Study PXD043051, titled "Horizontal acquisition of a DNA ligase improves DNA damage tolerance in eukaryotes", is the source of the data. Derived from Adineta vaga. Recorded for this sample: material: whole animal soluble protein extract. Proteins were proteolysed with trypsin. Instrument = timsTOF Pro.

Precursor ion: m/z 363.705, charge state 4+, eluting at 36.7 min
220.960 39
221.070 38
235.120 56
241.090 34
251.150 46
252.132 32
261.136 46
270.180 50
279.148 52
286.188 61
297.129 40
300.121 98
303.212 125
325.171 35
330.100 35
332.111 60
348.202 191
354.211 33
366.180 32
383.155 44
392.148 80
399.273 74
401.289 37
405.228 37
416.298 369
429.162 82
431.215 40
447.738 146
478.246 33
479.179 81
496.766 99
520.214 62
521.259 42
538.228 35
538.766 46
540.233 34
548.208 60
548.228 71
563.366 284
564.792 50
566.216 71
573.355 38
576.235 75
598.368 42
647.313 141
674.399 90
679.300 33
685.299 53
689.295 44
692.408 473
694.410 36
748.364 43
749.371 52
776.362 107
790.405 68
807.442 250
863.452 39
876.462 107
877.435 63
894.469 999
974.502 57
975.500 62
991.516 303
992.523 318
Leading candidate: IPIHPSDEFLKR
ID confidence: confident
Mods: none
Calculated monoisotopic mass: 1450.7932 Da
Share of listed intensity explained: 73%
Backbone bonds with an ion: 8 of 11
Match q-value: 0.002
Explained peaks: 303.212 [y2], 416.298 [y3], 563.366 [y4], 692.408 [y5], 807.442 [y6], 894.469 [y7], 447.738 [y7(2+)], 991.516 [y8], 564.792 [y9(2+)], 286.188 [y2-17], 399.273 [y3-17], 674.399 [y5-18], 790.405 [y6-17], 876.462 [y7-18], 877.435 [y7-17], 974.502 [y8-17], 235.120 [internal HP], 251.150 [internal IH], 300.121 [internal PSD], 332.111 [internal SDE], 348.202 [internal PIH], 392.148 [internal DEF], 429.162 [internal PSDE], 479.179 [internal SDEF], 647.313 [internal PIHPSD], 975.500 [y8-17 13C], 992.523 [y8 13C]